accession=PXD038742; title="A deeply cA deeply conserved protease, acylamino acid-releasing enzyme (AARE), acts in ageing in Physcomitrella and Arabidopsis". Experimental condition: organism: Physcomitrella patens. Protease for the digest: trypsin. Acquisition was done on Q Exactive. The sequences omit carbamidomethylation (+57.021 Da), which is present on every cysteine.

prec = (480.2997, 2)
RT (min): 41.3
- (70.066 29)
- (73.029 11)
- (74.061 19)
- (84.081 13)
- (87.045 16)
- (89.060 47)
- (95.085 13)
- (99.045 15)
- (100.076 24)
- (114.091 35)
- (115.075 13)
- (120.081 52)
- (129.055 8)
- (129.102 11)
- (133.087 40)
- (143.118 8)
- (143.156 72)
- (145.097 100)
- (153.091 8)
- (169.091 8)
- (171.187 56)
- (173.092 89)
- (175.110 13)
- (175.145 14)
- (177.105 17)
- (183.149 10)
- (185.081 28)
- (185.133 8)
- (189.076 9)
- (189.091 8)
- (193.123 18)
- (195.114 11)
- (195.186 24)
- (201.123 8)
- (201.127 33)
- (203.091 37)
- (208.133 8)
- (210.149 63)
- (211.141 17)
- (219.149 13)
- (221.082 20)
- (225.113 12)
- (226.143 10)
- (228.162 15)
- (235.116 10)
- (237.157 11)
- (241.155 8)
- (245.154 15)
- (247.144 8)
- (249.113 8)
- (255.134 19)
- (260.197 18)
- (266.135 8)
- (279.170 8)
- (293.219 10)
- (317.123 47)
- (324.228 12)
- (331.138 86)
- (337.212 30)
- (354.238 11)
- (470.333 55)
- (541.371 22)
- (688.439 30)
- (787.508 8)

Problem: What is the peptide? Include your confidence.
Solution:
1. TAVFAPLLK, very high, 99%

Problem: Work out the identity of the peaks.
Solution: {"145.097": "a2", "173.092": "b2", "470.333": "y4", "120.081": "immonium F", "688.439": "y6", "70.066": "immonium P", "541.371": "y5", "74.061": "a1", "260.197": "y2", "84.081": "immonium K-NH3", "324.228": "PLL internal", "129.102": "y1-H2O", "787.508": "y7"}